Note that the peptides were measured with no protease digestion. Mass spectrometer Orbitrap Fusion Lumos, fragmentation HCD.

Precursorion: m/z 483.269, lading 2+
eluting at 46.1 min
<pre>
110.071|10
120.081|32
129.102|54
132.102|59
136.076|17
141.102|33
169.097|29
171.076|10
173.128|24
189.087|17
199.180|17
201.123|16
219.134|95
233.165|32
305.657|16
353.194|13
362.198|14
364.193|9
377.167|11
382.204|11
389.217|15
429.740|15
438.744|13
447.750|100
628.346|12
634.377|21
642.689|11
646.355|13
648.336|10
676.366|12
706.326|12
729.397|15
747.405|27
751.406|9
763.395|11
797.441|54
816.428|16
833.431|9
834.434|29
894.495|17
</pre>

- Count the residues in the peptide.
  Number of residues: 9.

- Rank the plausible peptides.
  #1 APYKSVTSL 0.99

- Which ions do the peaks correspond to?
  132.10 y1 | 136.08 immonium Y | 141.10 a2 | 169.10 b2 | 171.08 int. TS-18 | 189.09 int. TS | 201.12 y2-18 | 219.13 y2 | 389.22 int. PYK | 438.74 y8-18^2 | 447.75 y8^2 | 628.35 b6-18 | 634.38 y6 | 646.36 b6 | 676.37 int. PYKSVT | 729.40 b7-18 | 747.41 b7 | 797.44 y7 | 816.43 b8-18 | 834.43 b8 | 894.50 y8